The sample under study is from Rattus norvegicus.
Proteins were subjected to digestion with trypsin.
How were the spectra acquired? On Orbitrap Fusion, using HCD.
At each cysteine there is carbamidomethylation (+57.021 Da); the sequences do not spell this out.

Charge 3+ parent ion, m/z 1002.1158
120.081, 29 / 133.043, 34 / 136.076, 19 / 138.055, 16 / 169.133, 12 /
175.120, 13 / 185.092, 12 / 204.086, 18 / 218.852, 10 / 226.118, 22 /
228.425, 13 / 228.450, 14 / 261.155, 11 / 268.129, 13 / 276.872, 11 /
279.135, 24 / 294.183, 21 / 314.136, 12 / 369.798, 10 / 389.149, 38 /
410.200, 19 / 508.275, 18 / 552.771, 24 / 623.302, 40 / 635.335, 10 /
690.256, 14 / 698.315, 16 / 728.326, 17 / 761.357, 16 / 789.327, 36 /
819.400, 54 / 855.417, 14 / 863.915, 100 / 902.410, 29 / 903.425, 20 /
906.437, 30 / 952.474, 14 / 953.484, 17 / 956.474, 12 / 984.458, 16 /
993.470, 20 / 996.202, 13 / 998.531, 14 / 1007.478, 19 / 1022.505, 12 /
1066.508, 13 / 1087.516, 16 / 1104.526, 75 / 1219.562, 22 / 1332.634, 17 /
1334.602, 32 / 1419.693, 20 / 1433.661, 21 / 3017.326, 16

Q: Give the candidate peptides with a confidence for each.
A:
1. DLCWDVLCTDPPVVDDPTSPEFNANK [99%]

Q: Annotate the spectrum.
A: 120.081 Imm-F | 133.043 Imm-C(cam) | 185.092 int SP | 261.155 y2 | 294.183 int PPV | 314.136 int TDP | 389.149 b3 | 410.200 y7++ | 508.275 int PPVVD | 552.771 y10++ | 623.302 int PPVVDD | 690.256 b5 | 789.327 b6 | 819.400 y7 | 855.417 y16-NH3++ | 863.915 y16++ | 902.410 b7 | 906.437 y8 | 1007.478 y9 | 1087.516 y10-NH3 | 1104.526 y10 | 1219.562 y11 | 1334.602 y12 | 1433.661 y13

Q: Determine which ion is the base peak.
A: The ion y16++ gives the peak at m/z 863.915; it corresponds to the last 16 residues (PPVVDDPTSPEFNANK), charge 2+.

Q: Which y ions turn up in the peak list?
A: y2, y7, y8, y9, y10, y11, y12, y13 and y16.